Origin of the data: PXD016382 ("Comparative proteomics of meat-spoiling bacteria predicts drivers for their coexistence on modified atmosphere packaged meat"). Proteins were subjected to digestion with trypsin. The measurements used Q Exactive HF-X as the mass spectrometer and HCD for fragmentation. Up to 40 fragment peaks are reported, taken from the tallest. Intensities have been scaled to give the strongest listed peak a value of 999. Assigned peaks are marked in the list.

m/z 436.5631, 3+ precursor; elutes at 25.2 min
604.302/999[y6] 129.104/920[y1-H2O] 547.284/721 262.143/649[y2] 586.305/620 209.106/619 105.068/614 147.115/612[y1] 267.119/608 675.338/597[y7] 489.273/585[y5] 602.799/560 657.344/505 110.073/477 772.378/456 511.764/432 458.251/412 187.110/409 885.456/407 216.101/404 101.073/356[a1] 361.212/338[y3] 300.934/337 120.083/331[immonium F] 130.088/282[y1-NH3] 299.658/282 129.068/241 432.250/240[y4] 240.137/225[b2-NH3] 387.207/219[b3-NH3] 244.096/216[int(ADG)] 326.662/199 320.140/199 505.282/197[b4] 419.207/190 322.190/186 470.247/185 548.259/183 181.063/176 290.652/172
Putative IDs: {"QKFTQADGAVDK": "near certain, 99%"}
PTMs: none
Formula: C56H90N16O20
Precursor error: +12.0 ppm
Share of listed intensity explained: 41%
Bonds covered: 8 of 11
Residues the ladder does not order: Q1-T4